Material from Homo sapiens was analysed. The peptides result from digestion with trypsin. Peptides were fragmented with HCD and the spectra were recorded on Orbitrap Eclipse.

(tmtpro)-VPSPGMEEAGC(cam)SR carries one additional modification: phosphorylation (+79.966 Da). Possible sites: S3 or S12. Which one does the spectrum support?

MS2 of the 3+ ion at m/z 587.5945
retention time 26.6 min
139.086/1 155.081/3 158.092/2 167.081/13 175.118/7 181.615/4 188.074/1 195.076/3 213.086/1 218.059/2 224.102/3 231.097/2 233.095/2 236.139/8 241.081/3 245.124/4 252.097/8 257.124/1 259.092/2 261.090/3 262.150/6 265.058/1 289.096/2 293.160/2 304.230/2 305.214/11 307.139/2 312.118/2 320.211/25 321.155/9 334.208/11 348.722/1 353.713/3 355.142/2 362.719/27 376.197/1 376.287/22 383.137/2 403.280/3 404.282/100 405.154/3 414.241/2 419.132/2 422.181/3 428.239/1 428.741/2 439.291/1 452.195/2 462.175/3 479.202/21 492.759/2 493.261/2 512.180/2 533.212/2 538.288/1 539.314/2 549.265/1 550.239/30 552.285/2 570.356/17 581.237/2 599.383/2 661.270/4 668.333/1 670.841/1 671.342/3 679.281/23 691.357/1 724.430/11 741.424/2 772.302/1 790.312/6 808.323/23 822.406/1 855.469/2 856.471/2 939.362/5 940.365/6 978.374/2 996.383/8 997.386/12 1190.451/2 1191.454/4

Ion evidence (y5 at 550.239, y6 at 679.281 and y7 at 808.323) fits S3, not S12. The residue carrying it is S3: (tmtpro)-VPS(ph)PGMEEAGC(cam)SR.

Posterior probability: 99%
Peak assignments:
| m/z | ion |
|---|---|
| 155.081 | internal PG |
| 158.092 | y1-NH3 |
| 175.118 | y1 |
| 218.059 | internal GC(cam) |
| 231.097 | y4-H2O 2+ |
| 233.095 | internal ME-CO |
| 241.081 | internal EE-H2O |
| 245.124 | y2-NH3 |
| 259.092 | internal EE |
| 261.090 | internal ME |
| 262.150 | y2 |
| 265.058 | internal PS(ph) |
| 289.096 | internal AGC(cam) |
| 305.214 | intact tag |
| 376.287 | a1 |
| 404.282 | b1 |
| 405.154 | y3-NH3 |
| 419.132 | internal PS(ph)PG |
| 422.181 | y3 |
| 462.175 | y4-NH3 |
| 479.202 | y4 |
| 533.212 | y5-NH3 |
| 550.239 | y5 |
| 570.356 | b3-H3PO4 |
| 661.270 | y6-H2O |
| 668.333 | b3 |
| 679.281 | y6 |
| 724.430 | b5-H3PO4 |
| 790.312 | y7-H2O |
| 808.323 | y7 |
| 822.406 | b5 |
| 855.469 | b6-H3PO4 |
| 939.362 | y8 |
| 940.365 | y8 M+1 |
| 978.374 | y9-H2O |
| 996.383 | y9 |